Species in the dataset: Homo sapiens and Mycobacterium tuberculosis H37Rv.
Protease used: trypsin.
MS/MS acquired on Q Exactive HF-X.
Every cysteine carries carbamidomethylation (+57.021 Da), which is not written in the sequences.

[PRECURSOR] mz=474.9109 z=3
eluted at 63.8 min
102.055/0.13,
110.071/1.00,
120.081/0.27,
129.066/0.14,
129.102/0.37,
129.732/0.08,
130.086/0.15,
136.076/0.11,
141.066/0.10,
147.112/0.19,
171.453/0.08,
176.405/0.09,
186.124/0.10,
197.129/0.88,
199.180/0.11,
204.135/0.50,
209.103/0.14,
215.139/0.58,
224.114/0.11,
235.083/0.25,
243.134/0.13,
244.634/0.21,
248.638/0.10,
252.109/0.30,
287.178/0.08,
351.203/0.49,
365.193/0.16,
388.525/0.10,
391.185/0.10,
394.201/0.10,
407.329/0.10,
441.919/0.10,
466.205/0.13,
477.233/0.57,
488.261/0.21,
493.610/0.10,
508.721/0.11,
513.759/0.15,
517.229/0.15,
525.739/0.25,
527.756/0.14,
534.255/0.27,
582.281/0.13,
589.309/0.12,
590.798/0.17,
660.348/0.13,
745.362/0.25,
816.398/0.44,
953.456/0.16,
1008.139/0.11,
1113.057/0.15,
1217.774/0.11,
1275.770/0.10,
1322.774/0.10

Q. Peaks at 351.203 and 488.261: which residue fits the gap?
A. The gap amounts to 137.058; the matching residue is histidine (H) at residue mass 137.059.

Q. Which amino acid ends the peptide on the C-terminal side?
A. That is lysine (K).

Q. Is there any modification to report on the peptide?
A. None.

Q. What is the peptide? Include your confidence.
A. ELLNHAQEHFGK
Chance of being right: 99%

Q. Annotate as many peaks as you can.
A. 110.071 Imm-H, 215.139 a2, 477.233 y8²⁺, 204.135 y2, 351.203 y3, 816.398 y7, 129.102 y1-H2O, 252.109 int NH, 120.081 Imm-F, 534.255 y9²⁺, 745.362 y6, 525.739 y9-NH3²⁺, 488.261 y4, 244.634 y4²⁺, 147.112 y1, 590.798 y10²⁺, 365.193 int LNH, 953.456 y8, 130.086 y1-NH3, 527.756 b9-H2O²⁺, 209.103 int HA, 582.281 y10-NH3²⁺, 102.055 a1, 660.348 b6-H2O, 243.134 b2, 466.205 int HAQE, 589.309 b5-H2O, 224.114 int NH-CO, 394.201 y10³⁺, 186.124 y2-H2O